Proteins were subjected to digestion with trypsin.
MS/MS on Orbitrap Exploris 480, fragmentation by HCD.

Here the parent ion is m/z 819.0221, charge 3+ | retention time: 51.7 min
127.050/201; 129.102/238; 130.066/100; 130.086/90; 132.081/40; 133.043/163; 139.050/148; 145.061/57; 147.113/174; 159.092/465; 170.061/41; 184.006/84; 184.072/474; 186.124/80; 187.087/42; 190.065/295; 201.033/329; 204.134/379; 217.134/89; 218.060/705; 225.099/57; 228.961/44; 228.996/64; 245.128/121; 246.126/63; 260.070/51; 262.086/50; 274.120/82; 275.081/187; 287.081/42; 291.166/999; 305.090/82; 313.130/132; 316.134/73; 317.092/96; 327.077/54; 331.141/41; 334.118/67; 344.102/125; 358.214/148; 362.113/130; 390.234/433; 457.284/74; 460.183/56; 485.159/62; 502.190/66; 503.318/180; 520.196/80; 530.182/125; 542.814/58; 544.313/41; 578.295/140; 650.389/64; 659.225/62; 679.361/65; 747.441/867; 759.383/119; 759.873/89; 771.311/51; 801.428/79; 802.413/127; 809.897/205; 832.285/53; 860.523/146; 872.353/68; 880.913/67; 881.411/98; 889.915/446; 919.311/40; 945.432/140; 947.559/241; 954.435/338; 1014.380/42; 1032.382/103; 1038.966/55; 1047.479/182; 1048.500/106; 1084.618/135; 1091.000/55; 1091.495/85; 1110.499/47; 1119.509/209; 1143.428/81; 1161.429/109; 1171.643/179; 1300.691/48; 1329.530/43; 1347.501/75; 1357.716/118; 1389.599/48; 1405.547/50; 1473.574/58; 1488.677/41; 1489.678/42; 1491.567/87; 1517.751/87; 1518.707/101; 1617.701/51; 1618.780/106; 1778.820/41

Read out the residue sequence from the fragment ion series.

Precursor neutral mass is 2454.044 Da (m/z 819.0221, charge state 3+).

y fragments, read from the C-terminus, starting with one water and one proton (19.018):
y1 147.113: +128.095 = K
y2 204.134: +57.021 = G
y3 291.166: +87.032 = S
y4 390.234: +99.068 = V
y5 503.318: +113.084 = L/I
y6 650.389: +147.071 = F
y7 747.441: +97.052 = P
y8 860.523: +113.082 = L/I
y9 947.559: +87.036 = S
y10 1084.618: +137.059 = H
y11 1171.643: +87.025 = S
y12 1300.691: +129.048 = E
y13 1357.716: +57.025 = G
y14 1517.751: +160.035 = C(+57.02)
y15 1618.780: +101.029 = T
y16 1778.820: +160.040 = C(+57.02)
From the final y ion to the full peptide (MH+): 676.23 = unidentified residues

b series, N-terminal end first, starting from the mass of a proton (1.007):
b2 218.060: +217.053 = a gap (could be C(+57.02) + G, in either order)
b3 275.081: +57.021 = G
b4 362.113: +87.032 = S

From b 362.113, y 1778.820 and the neutral mass: 315.13 = a gap (could be E + W, in either order)

Together the steps give [gap 217.053]GS[gap 315.13]C[+57.0215]TC[+57.0215]GESHSLPFLVSGK, with each open stretch written as its mass. L is written for L/I.

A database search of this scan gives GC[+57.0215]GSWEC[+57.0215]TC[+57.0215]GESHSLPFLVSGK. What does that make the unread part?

- GC[+57.0215]: calculated 217.052, observed 217.053
- WE: calculated 315.122, observed 315.13
The peptide's calculated mass is 2454.040 Da.

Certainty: confident
What each peak is: 291.166 y3+; 747.441 y7+; 218.060 b2+; 159.092 immonium W; 889.915 y16++; 390.234 y4+; 204.134 y2+; 954.435 y17++; 190.065 a2+; 947.559 y9+; 129.102 y1-H2O+; 1119.509 y20++; 809.897 y15++; 127.050 internal GS-H2O; 275.081 b3+; 1047.479 y18++; 503.318 y5+; 1171.643 y11+; 147.113 y1+; 133.043 immonium C(cam); 358.214 internal LPF; 860.523 y8+; 945.432 y17-H2O++; 1084.618 y10+; 313.130 internal GSW-H2O; 362.113 b4+; 344.102 b4-H2O+; 530.182 b5-H2O+; 245.128 internal PF; 759.383 y14++; 1357.716 y13+; 1618.780 y15+; 881.411 y16-NH3++; 130.086 y1-NH3+; 217.134 internal PF-CO; 1517.751 y14+; 1091.495 y19++ 13C; 274.120 internal SW; 305.090 internal C[+57.0215]GS; 186.124 y2-H2O+; 457.284 internal PFLV; 880.913 y16-H2O++; 334.118 a4+; 679.361 y13++; 650.389 y6+; 246.126 internal SW-CO; 659.225 b6-H2O+; 542.814 y10++; 225.099 internal SH; 145.061 internal GS; 460.183 internal GSWE; 1038.966 y18-NH3++; 1091.000 y19++; 262.086 internal C[+57.0215]T; 1300.691 y12+; 1110.499 y20-H2O++; 287.081 internal C[+57.0215]GS-H2O; 1778.820 y16+; 331.141 internal GSW; 544.313 internal PFLVS